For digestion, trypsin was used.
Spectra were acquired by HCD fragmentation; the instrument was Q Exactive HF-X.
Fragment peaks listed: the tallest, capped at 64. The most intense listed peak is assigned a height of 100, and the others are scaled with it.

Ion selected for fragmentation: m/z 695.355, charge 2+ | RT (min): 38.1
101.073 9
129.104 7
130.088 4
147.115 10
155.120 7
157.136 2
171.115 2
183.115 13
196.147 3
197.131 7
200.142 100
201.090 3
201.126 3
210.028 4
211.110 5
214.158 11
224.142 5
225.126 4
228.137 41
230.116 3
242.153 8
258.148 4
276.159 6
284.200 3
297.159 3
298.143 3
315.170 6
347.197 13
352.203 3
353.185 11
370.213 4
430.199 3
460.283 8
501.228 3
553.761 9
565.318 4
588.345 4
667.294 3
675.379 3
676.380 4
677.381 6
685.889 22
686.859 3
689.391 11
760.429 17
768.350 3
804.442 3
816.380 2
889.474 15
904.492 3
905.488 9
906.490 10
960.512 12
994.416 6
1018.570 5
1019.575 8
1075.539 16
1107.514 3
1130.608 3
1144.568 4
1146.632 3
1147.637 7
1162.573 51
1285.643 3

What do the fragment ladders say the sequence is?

A precursor at m/z 695.355 with charge 2+ means a neutral mass of 1388.695 Da.

y series, read from the C-terminus, starting from water plus a proton (19.018):
y1 147.115: +128.097 = K
y2 276.159: +129.044 = E
y3 347.197: +71.038 = A
y4 460.283: +113.086 = L/I
y5 588.345: +128.062 = Q
y6 689.391: +101.046 = T
y7 760.429: +71.038 = A
y8 889.474: +129.045 = E
y9 960.512: +71.038 = A
y10 1075.539: +115.027 = D
y11 1162.573: +87.034 = S
Final y -> MH+: 227.13 = perhaps A + R, or L/I + N, or Q + V (order unknown)

b-ion ladder, read starting at the N-terminus, from a single proton (1.007):
b2 228.137: +227.130 = perhaps A + R, or L/I + N, or Q + V (order unknown)
b3 315.170: +87.033 = S
b4 430.199: +115.029 = D

What the steps support is <227.130>SDAEATQLAEK; they leave the rest open. L stands for leucine or isoleucine, which have the same mass.

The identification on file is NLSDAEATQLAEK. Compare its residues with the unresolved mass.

Gap 227.130 -> NL (227.127)
The whole peptide comes to 1388.678 Da, against 1388.695 measured.

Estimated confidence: 99%
Peak labels: y1 147.115, y2 276.159, y3 347.197, y4 460.283, y5 588.345, y6 689.391, y7 760.429, y8 889.474, y9 960.512, y10 1075.539, y11 1162.573, b2 228.137, b3 315.170, b4 430.199, y1-18 129.104, y1-17 130.088, y2-18 258.148, y11-18 1144.568, b2-17 211.110, b3-18 297.159, b3-17 298.143, a2 200.142, LS-18 internal 183.115, AE internal 201.090, LS internal 201.126, QL-28 internal 214.158, TQ internal 230.116, QL internal 242.153, imm. Q 101.073